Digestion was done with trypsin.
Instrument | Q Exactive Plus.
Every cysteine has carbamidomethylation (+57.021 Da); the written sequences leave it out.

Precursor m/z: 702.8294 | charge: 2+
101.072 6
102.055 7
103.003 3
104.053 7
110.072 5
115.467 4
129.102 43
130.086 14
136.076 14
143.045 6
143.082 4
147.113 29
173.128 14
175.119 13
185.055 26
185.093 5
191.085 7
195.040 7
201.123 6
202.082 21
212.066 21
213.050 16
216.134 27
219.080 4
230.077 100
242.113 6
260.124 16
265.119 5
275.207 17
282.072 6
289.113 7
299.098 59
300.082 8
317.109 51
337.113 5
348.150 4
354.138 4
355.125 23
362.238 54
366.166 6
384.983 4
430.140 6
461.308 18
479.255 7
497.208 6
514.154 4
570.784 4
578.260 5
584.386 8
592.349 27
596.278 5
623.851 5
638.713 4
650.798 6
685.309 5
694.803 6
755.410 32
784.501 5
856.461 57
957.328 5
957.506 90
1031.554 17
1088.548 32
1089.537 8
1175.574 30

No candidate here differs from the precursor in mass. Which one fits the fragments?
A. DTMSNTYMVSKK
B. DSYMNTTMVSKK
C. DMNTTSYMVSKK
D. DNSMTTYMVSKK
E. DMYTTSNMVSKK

D
Counting the matched b and y ions gives 7 for A, 5 for B, 6 for C, 13 for D and 5 for E.

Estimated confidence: 99%
Peak labels:
ion	m/z
Imm-M	104.053
y1-H2O	129.102
y1-NH3	130.086
Imm-Y	136.076
y1	147.113
internal SM-CO	191.085
a2	202.082
b2-H2O	212.066
b2-NH3	213.050
internal SK	216.134
internal SM	219.080
b2	230.077
internal TY	265.119
y2	275.207
a3	289.113
b3-H2O	299.098
b3-NH3	300.082
b3	317.109
y3	362.238
internal TTY	366.166
b4-H2O	430.140
y4	461.308
y8 2+	479.255
internal MTTY	497.208
y5	592.349
y6	755.410
y7	856.461
y8	957.506
y9	1088.548
y10	1175.574